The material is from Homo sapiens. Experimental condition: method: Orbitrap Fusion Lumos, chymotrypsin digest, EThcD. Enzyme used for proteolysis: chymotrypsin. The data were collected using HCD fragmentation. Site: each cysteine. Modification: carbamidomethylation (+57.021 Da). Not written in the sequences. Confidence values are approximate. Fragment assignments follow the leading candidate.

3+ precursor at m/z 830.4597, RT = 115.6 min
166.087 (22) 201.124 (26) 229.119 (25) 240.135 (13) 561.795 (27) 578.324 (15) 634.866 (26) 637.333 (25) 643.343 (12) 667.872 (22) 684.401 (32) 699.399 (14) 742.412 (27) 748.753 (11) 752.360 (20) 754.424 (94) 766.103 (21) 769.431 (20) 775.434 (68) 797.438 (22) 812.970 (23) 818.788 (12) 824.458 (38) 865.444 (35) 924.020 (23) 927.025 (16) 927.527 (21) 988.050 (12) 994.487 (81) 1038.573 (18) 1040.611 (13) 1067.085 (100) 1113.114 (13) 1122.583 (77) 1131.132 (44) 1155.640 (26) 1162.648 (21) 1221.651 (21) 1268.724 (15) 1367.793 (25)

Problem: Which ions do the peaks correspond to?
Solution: 166.087 = y1, 637.333 = y5, 752.360 = y6, 865.444 = y7, 994.487 = y8, 1122.583 = y9, 561.795 = y9^2, 1221.651 = y10, 667.872 = y11^2, 924.020 = y16^2, 988.050 = y17^2, 1038.573 = y18^2, 1067.085 = y19^2, 1131.132 = y20^2, 754.424 = y20^3, 797.438 = y21^3, 229.119 = b2, 643.343 = b6, 1040.611 = b10, 1155.640 = b11, 578.324 = b11^2, 1268.724 = b12, 634.866 = b12^2, 1367.793 = b13, 684.401 = b13^2, 812.970 = b15^2, 927.025 = b17^2, 1113.114 = b20^2, 1162.648 = b21^2, 201.124 = a2, 824.458 = parent-18^3, 927.527 = b17^2 13C

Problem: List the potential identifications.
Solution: VEKGTQGKIVDLVKELDRDTVF
Reliability: confident, 99%